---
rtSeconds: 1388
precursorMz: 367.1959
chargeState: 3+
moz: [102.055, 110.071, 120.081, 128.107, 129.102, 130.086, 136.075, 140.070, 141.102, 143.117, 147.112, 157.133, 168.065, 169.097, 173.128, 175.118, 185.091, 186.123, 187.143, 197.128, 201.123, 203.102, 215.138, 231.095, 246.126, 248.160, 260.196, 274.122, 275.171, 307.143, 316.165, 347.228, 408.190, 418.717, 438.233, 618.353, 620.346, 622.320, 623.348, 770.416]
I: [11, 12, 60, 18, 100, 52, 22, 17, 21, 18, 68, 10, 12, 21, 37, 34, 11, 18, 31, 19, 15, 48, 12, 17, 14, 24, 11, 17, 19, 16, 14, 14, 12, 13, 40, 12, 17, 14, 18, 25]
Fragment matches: {"y1 +K": 147.112, "y3 +GA": 275.171, "y4 +Y": 438.233, "y5 +K(cam)": 623.348, "y6 +F": 770.416, "b2 +VT": 201.123, "y1-H2O": 129.102, "y1-NH3": 130.086, "a2": 173.128, "E immonium": 102.055, "F immonium": 120.081, "Y immonium": 136.075}
Top candidate: VTEFK(cam)YGAK 0.90
PTMs: carbamidomethylation on K5
Formula: C51H78N12O15
Error: -4.6 ppm
Share of listed intensity explained: 48%
Backbone bonds with an ion: 6 of 8
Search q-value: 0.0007
Observed mass: 1098.566 Da
Residues the ladder does not order: V1-T2, G7-A8

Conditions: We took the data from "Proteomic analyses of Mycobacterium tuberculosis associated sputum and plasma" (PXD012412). The study's record names Mycobacterium tuberculosis and Homo sapiens. Sample details: extract: FASP tryptic digest. The protease used was trypsin. Instrument = Q Exactive; fragmentation = HCD.